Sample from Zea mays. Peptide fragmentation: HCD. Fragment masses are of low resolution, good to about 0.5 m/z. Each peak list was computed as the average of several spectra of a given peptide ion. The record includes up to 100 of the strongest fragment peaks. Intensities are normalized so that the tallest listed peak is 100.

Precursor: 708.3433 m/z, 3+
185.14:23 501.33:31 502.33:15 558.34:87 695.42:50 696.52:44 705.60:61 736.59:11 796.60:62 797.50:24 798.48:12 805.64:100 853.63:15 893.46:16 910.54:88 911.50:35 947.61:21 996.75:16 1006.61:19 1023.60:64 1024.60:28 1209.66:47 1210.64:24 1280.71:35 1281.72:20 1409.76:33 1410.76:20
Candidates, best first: {"LGN(+0.98)DITVEAWLNTHGPNDR": "highly likely", "LGNDITVEAWLN(+0.98)THGPNDR": "less likely"}
Modified residues: deamidation on N3; Calculated mass: 2122.0079 Da; Backbone bonds with an ion: 10 of 18
Peak identities for the leading candidate: {"y4": 501.33, "y5": 558.34, "y6": 695.42, "y12 2+": 705.60, "y7": 796.60, "y7 13C": 797.50, "y14 2+": 805.64, "y8-NH3": 893.46, "y8": 910.54, "y8 13C": 911.50, "y18-H2O 2+": 996.75, "y9-NH3": 1006.61, "y9": 1023.60, "y9 13C": 1024.60, "y10": 1209.66, "y10 13C": 1210.64, "y11": 1280.71, "y11 13C": 1281.72, "y12": 1409.76, "y12 13C": 1410.76}